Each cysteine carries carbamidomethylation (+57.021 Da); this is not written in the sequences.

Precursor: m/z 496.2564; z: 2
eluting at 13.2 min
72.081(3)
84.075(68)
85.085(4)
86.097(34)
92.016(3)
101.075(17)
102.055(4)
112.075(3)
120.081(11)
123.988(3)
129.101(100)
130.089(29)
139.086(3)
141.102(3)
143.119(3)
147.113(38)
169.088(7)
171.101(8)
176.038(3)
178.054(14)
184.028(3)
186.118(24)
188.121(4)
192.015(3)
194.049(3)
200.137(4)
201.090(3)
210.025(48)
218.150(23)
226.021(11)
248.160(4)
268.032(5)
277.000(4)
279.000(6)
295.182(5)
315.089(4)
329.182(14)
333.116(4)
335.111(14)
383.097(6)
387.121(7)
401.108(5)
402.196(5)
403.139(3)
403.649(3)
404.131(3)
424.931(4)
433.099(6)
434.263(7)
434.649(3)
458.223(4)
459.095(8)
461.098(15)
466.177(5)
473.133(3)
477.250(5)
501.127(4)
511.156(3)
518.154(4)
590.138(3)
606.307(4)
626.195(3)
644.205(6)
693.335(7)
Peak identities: 147.113 = y1 +K, 248.160 = y2 +T, 434.263 = y4 +VS, 606.307 = y6 +GD, 693.335 = y7 +S, 129.101 = y1-H2O, 402.196 = y8-H2O^2, 143.119 = a2, 72.081 = imm V, 86.097 = imm L/I
Best candidate: LGQSGDVSTK
Match confidence: 0.98
Calculated monoisotopic mass: 990.4982 Da; Explained intensity: 31%; Bond coverage: 5 of 9; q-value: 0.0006; Protein: Band 7 domain-containing protein (SP_2132, A0A0H2US28); Position in protein: 103-112; Stretches of unproven order: L1-Q3, G5-D6, V7-S8

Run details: This one is from Streptococcus pneumoniae TIGR4. Conditions of this sample: strain: TIGR4; material: purified 70S ribosome; genotype: wild type; extract: in-gel trypsin digest, three gel slices. Peptides were generated by digestion with trypsin. Which instrument? Q Exactive HF.